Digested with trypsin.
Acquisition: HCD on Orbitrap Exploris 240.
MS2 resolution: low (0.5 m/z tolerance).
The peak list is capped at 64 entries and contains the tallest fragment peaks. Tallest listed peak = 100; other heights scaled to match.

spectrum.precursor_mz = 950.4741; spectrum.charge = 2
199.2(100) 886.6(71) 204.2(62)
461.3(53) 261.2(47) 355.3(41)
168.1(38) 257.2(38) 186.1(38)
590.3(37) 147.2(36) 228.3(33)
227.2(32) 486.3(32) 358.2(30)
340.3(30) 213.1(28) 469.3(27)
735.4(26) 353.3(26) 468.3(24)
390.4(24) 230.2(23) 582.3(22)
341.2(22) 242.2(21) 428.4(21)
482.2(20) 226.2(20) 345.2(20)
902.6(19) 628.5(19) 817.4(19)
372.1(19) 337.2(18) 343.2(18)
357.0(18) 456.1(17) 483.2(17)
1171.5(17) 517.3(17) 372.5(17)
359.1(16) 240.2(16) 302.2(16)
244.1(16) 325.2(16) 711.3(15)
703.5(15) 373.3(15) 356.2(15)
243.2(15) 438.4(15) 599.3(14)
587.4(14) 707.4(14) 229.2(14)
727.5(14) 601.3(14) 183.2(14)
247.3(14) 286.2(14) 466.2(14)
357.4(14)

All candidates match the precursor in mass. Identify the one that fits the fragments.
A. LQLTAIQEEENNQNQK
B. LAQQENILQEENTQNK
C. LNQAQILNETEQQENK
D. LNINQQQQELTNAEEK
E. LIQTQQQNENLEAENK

E; LIQTQQQNENLEAENK.

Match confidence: 99%
Annotation:
| m/z | ion |
|---|---|
| 147.2 | y1 |
| 199.2 | a2 |
| 227.2 | b2 |
| 261.2 | y2 |
| 355.3 | b3 |
| 390.4 | y3 |
| 428.4 | a4 |
| 438.4 | b4-H2O |
| 461.3 | y4 |
| 590.3 | y5 |
| 703.5 | y6 |
| 817.4 | y7 |